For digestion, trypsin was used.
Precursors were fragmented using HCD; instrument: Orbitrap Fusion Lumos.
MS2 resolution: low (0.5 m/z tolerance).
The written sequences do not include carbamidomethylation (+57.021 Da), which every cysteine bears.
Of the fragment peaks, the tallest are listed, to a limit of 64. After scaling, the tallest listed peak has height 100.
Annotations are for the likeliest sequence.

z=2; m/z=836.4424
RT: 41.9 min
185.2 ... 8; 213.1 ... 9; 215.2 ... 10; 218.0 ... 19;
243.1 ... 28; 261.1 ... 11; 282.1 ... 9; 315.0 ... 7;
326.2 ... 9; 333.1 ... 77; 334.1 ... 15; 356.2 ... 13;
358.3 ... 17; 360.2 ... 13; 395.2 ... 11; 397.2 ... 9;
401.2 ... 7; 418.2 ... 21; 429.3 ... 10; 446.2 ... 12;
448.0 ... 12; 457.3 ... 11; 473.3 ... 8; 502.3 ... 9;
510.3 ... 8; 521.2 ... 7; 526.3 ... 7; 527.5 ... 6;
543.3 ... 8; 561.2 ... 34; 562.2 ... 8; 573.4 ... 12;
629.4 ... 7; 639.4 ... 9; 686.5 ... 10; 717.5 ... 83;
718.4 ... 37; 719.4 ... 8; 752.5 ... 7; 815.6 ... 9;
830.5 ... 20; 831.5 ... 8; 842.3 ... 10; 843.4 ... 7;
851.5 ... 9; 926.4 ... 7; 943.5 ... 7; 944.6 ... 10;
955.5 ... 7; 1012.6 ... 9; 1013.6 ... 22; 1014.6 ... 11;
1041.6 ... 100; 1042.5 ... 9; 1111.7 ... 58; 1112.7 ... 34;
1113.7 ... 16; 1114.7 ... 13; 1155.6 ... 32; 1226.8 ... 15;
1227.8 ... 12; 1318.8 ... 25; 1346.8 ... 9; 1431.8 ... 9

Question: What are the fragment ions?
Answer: y2 261.1, y3 360.2, y4 473.3, y6 717.5, y7 830.5, y8 943.5, y9 1014.6, y10 1111.7, y11 1226.8, b2 218.0, b3 333.1, b4 446.2, b5 561.2, b8 842.3, b9 955.5, y2-H2O 243.1, b3-H2O 315.0, b5-H2O 543.3, a4 418.2, b5+i 562.2, y6+i 718.4, y7+i 831.5, b8+i 843.4, y10+i 1112.7, y11+i 1227.8

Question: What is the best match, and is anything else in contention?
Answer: CGDIDPAIIPFLVNK, probability 0.99

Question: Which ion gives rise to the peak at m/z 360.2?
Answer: m/z 360.2 is y3: the last 3 residues (VNK), charge 1+.

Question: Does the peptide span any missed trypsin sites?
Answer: No.

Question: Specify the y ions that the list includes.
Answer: y2, y3, y4, y6, y7, y8, y9, y10 and y11.

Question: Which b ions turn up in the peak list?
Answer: b2, b3, b4, b5, b8 and b9.